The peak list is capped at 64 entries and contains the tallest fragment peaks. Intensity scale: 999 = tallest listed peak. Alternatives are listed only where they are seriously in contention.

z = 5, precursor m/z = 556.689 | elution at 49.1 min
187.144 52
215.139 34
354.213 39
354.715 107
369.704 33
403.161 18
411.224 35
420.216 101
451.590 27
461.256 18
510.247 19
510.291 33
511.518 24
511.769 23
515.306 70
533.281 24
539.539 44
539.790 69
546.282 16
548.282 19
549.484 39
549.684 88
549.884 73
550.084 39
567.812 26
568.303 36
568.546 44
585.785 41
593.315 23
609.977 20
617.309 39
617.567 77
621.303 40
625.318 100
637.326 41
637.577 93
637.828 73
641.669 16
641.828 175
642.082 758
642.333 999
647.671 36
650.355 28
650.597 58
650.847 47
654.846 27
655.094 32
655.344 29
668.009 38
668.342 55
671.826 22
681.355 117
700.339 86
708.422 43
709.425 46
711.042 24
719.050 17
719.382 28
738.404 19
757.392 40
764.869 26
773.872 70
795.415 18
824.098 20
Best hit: SKSAFEKLDKVFGTATTESEQKKGY
ID confidence: 0.90
Competing matches: nothing close
Protein: Large ribosomal subunit protein uL4 C-terminal domain-containing protein (CHLRE_09g397697v5, A8J0I0)
Protein positions: 253-277
Species: Chlamydomonas reinhardtii
Measured neutral mass: 2778.409 Da
Residues the ladder does not order: S1-K7, L8-K10, T16-E18, S19-Y25
What each peak is: 420.216: y7++, 700.339: y13++, 773.872: y14++, 668.342: y18+++ M+1, 585.785: y10++, 621.303: y11++, 668.009: y18+++, 647.671: b18+++, 567.812: b10++, 764.869: y14-H2O++, 671.826: y12++

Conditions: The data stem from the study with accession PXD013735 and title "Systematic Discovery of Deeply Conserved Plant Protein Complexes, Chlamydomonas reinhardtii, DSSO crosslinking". The sample was obtained from Chlamydomonas reinhardtii. Co-fractionation and crosslinking mass spectrometry to discover conserved protein complexes in Chlamydomonas reinhardtii. A native cell extract was separated by size exclusion chromatography. Each fraction was crosslinked with DSSO and digested with trypsin or chymotrypsin, and each digest was run twice. Recorded for this sample: run type: fraction series; strain: UTEX 90; material: whole-cell native extract; treatment: DSSO crosslinking (0.5 mM, 1 hour); extract: size exclusion chromatography fraction of native extract; fraction: SEC fraction 6. Enzyme: chymotrypsin. The mass spectrometer used was Orbitrap Fusion Lumos, with CID as the fragmentation method.